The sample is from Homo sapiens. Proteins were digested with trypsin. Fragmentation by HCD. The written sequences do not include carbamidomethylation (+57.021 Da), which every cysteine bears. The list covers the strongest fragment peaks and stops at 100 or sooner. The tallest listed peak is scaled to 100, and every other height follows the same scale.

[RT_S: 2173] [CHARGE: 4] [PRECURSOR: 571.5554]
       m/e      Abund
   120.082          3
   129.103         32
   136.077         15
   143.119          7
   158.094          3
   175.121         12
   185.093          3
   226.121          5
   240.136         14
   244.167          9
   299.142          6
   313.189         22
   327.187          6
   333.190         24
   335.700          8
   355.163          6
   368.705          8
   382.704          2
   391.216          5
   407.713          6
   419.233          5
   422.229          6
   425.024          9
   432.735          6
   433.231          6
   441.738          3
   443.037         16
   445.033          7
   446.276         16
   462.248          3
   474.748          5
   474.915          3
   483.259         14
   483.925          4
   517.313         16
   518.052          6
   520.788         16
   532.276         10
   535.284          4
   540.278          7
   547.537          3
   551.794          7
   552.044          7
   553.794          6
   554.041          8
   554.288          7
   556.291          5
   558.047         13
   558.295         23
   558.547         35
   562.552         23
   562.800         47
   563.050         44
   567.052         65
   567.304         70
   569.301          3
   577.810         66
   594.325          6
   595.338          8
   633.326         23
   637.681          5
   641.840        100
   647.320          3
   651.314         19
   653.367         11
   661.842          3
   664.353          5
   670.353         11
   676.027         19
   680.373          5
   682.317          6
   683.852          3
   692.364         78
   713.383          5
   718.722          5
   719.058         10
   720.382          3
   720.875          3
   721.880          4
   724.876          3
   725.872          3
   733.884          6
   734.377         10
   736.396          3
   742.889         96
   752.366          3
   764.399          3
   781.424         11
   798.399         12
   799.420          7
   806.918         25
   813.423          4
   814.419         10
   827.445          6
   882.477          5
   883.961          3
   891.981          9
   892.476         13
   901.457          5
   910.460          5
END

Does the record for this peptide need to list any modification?
Nope.

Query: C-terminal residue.
R (arginine).

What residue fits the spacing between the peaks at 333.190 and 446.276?
The gap equals 113.086 and corresponds to leucine or isoleucine (L/I), which has a residue mass of 113.084.

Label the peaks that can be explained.
y(1) (175.121); y(3) (333.190); y(4) (446.276); y(5) (517.313); y(6) (680.373); y(7) (827.445); y(9)++ (520.788); y(10)++ (577.810); y(11)++ (641.840); y(12)++ (692.364); y(13)++ (742.889); y(14)++ (806.918); y(16)++ (891.981); y(17)+++ (637.681); y(18)+++ (676.027); y(19)+++ (718.722); b(5) (558.295); b(14)+++ (535.284); y(1)-NH3 (158.094); y(10)-NH3++ (569.301); y(11)-NH3++ (633.326); y(12)-NH3++ (683.852); y(13)-H2O++ (733.884); y(13)-NH3++ (734.377); y(14)-NH3++ (798.399); b(2)-H2O (240.136); b(3)-H2O (355.163); b(4)-H2O (483.259); b(5)-H2O (540.278); b(6)-H2O (653.367); b(6)-H2O++ (327.187); b(7)-H2O (781.424); b(7)-H2O++ (391.216); b(8)-H2O (882.477); b(8)-H2O++ (441.738); b(10)-H2O++ (556.291); b(16)-H2O++ (910.460); precursor-H2O++++ (567.052); precursor-NH3++++ (567.304); immonium F (120.082); immonium Y (136.077); y(19)+++ isotope (719.058); y(16)++ isotope (892.476)

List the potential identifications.
EKDKGLQTTQNGRFYAISAR - high

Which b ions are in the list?
b5 and b14.

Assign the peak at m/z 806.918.
The signal at m/z 806.918 corresponds to y(14)++, namely the last 14 residues (QTTQNGRFYAISAR), charge 2+.

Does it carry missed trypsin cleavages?
3, on the C-terminal side of K2, K4 and R13.